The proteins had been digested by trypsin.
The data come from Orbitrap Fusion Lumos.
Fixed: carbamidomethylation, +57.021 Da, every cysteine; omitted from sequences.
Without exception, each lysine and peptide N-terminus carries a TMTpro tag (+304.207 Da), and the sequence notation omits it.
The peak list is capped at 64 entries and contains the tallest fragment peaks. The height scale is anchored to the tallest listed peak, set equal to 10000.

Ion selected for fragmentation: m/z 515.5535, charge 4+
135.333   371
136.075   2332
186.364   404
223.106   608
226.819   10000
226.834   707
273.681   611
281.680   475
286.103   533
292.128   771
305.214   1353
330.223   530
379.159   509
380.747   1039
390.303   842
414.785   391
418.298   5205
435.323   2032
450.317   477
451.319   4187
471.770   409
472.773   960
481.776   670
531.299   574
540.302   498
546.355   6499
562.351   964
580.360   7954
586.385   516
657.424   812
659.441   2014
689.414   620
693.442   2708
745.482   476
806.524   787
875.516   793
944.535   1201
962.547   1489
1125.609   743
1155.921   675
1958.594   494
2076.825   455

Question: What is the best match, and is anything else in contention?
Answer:
- LQLTDSYQLLEK	99%

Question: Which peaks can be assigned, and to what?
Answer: imm Y = 136.075; y2-18^2 = 281.680; internal YQ = 292.128; whole tag = 305.214; internal SYQ = 379.159; a1 = 390.303; b1 = 418.298; y1 = 451.319; b2 = 546.355; y2-18 = 562.351; y2 = 580.360; b3 = 659.441; y3 = 693.442; y4 = 806.524; b5 = 875.516; b6-18 = 944.535; b6 = 962.547; b7 = 1125.609

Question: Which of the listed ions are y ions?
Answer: y1, y2, y3 and y4.

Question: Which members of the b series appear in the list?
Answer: b1, b2, b3, b5, b6 and b7.